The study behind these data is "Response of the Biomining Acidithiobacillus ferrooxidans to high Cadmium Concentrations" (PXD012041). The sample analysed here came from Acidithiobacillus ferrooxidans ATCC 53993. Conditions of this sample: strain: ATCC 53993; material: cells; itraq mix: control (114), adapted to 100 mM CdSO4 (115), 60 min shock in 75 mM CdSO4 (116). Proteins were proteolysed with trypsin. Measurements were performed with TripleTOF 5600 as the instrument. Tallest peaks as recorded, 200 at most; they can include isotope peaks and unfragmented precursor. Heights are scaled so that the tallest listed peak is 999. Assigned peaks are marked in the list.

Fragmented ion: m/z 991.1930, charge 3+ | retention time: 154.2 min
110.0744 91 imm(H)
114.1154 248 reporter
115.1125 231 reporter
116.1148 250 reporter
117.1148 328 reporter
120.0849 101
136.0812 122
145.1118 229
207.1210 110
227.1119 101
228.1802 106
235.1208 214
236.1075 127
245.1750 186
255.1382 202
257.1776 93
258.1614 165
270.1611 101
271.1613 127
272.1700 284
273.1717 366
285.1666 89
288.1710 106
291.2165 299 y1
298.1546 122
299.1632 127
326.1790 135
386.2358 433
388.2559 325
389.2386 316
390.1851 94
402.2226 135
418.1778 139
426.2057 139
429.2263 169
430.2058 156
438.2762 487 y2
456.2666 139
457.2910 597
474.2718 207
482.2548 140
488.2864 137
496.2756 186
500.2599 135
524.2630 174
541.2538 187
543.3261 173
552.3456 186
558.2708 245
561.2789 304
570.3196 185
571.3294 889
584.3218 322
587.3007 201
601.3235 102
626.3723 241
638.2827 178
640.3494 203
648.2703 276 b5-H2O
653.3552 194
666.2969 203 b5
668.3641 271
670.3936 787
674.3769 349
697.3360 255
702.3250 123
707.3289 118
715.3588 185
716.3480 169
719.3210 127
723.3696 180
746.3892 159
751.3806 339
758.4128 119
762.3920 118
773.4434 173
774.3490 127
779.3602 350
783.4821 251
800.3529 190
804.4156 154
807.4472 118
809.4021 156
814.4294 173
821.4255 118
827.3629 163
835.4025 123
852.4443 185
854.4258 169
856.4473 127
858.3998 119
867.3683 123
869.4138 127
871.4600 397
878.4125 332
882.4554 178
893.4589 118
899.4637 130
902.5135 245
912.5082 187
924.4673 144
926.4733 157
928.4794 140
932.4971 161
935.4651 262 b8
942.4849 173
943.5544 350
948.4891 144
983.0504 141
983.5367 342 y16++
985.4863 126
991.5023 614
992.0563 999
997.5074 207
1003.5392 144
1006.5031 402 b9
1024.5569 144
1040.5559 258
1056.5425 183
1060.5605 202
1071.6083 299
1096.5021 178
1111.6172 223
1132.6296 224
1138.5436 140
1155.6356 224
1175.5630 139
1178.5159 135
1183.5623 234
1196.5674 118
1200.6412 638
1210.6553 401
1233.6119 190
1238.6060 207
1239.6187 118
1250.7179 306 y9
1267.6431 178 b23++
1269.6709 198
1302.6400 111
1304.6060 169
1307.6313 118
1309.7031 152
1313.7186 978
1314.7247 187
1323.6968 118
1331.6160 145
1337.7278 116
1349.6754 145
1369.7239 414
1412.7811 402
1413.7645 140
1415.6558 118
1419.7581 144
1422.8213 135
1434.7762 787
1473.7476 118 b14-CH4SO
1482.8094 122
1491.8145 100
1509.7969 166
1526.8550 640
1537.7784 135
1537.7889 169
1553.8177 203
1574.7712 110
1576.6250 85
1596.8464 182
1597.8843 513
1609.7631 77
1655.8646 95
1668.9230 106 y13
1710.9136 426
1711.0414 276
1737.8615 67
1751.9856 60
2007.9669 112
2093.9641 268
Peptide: (+144.10)-DGTM(+15.99)TLVGAPAEPHPSPEVFNLIFK(+144.10) 0.90
Modifications: an iTRAQ 4-plex tag on the N-terminus, oxidation on M4 and an iTRAQ 4-plex tag on K25; Calculated mass: 2970.5405 Da; Error: +5.6 ppm; Share of listed intensity explained: 11%; Backbone bonds with an ion: 7 of 24; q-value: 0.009